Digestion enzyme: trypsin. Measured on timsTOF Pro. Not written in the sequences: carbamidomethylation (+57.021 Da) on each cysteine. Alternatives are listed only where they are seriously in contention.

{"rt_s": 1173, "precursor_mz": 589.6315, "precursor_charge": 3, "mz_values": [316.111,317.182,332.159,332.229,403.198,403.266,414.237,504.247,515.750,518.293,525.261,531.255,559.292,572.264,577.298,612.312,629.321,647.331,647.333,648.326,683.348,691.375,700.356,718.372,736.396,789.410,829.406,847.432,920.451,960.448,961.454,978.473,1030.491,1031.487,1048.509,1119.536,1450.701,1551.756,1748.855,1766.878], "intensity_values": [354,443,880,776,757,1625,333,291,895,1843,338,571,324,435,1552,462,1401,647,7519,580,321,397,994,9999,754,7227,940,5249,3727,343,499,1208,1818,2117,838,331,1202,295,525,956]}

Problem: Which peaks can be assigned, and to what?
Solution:
y3 +GKK	332.229
y4 +A	403.266
y5 +D	518.293
y6 +E	647.333
y7 +A	718.372
y8 +A	789.410
y9 +M	920.451
y10 +Q	1048.509
y11 +A	1119.536
y14 +PYA	1450.701
y15 +T	1551.756
b3 +KST	317.182
b4 +P	414.237
b5 +Y	577.298
b8 +AAQ	847.432
b9 +M	978.473
b10 2+ +A	525.261
y6-H2O	629.321
y7-H2O	700.356
y10-H2O	1030.491
y10-H2O 2+	515.750
b5-H2O	559.292
b9-NH3	961.454
precursor	1766.878
AED internal	316.111
PYA internal	332.159
PYAA internal	403.198
PYAAQ internal	531.255
y10-H2O 13C	1031.487

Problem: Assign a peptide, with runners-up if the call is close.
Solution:
1) KSTPYAAQMAAEDAGKK (confidence 0.99)

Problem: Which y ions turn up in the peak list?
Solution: y3, y4, y5, y6, y7, y8, y9, y10, y11, y14 and y15.

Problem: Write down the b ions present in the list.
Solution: b3, b4, b5, b8, b9 and b10.

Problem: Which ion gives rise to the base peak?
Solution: It is y7 at m/z 718.372: the last 7 residues (AEDAGKK), charge 1+.